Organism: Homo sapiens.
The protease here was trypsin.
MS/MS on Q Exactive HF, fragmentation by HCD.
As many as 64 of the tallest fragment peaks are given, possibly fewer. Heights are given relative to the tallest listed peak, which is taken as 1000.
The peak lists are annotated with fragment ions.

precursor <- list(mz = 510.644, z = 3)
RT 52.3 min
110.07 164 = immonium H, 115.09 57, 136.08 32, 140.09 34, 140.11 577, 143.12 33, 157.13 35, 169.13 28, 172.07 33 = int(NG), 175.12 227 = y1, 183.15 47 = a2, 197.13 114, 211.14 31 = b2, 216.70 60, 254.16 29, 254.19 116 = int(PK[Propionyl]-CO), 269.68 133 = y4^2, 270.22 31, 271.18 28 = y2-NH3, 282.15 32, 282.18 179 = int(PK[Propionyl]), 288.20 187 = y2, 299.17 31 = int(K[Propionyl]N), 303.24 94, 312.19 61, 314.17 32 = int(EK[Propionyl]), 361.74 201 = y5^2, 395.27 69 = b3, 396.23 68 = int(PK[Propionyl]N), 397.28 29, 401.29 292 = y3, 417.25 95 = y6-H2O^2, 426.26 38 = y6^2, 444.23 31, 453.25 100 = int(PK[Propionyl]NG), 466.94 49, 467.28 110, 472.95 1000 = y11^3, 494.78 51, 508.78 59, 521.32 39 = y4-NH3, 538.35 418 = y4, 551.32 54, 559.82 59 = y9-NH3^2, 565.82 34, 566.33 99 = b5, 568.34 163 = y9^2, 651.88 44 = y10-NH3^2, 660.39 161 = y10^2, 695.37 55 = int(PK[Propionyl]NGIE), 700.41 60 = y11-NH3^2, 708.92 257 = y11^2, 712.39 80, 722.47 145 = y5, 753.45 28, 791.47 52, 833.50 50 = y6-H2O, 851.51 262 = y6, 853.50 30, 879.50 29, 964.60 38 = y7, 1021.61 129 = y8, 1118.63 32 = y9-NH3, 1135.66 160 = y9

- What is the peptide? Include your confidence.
  1) IPK[Propionyl]NGIEK[Propionyl]HLLR (90%)